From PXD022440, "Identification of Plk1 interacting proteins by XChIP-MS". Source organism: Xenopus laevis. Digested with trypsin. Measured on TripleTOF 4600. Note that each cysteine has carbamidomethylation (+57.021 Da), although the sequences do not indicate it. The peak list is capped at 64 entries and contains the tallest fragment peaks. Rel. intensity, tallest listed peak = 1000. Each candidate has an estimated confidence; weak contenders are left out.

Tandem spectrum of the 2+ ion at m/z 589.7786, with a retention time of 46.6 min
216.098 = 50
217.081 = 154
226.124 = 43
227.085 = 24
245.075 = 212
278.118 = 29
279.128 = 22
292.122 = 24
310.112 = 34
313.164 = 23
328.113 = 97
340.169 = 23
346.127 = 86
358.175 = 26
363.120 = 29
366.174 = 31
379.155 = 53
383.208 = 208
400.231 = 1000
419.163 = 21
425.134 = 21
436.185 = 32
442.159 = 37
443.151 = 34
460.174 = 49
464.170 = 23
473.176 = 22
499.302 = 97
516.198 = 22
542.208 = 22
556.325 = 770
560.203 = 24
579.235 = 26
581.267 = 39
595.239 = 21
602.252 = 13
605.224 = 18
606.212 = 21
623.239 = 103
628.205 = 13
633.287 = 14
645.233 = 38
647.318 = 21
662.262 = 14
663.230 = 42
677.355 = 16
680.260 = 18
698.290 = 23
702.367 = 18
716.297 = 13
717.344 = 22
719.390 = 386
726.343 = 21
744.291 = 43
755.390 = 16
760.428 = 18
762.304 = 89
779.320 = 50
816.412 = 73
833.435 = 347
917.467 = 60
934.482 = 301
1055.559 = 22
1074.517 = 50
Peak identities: 400.231 [y3 +PQR] | 499.302 [y4 +V] | 556.325 [y5 +G] | 719.390 [y6 +Y] | 833.435 [y7 +N] | 934.482 [y8 +T] | 245.075 [b2 +DE] | 346.127 [b3 +T] | 460.174 [b4 +N] | 623.239 [b5 +Y] | 680.260 [b6 +G] | 779.320 [b7 +V] | 383.208 [y3-NH3] | 702.367 [y6-NH3] | 816.412 [y7-NH3] | 917.467 [y8-NH3] | 328.113 [b3-H2O] | 442.159 [b4-H2O] | 443.151 [b4-NH3] | 605.224 [b5-H2O] | 606.212 [b5-NH3] | 663.230 [b6-NH3] | 762.304 [b7-NH3] | 217.081 [a2] | 595.239 [a5] | 581.267 [precursor-NH3++] | 216.098 [int(TN)] | 278.118 [int(NY)] | 436.185 [int(TNYG)]
ID: DETNYGVPQR 99%
PTMs: none | Chemical formula: C49H75N15O19 | Error: +5.3 ppm | Matched intensity: 84% | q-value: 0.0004 | Observed mass: 1177.543 Da